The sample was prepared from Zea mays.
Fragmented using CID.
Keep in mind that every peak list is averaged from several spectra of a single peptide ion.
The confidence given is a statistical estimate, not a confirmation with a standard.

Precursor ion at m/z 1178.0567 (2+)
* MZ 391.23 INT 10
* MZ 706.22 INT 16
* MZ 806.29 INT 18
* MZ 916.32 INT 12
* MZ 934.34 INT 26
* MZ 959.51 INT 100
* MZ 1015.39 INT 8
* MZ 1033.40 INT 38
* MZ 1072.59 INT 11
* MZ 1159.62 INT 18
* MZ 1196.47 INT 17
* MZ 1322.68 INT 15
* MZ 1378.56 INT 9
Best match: EVDC[+57.0215]SDVEVYSIPEGSVVFPK [strong, 90%]
Intensity explained: 94%
Residues the ladder does not order: E1-D6, V7-E8, P13-V18, F19-K21
Annotated peaks: y(9) 959.51, b(9) 1033.40, b(8) 934.34, y(11) 1159.62, b(10) 1196.47, b(6) 706.22, y(12) 1322.68, b(8)-H2O 916.32, y(10) 1072.59, y(3) 391.23, b(12)-H2O 1378.56, b(9)-H2O 1015.39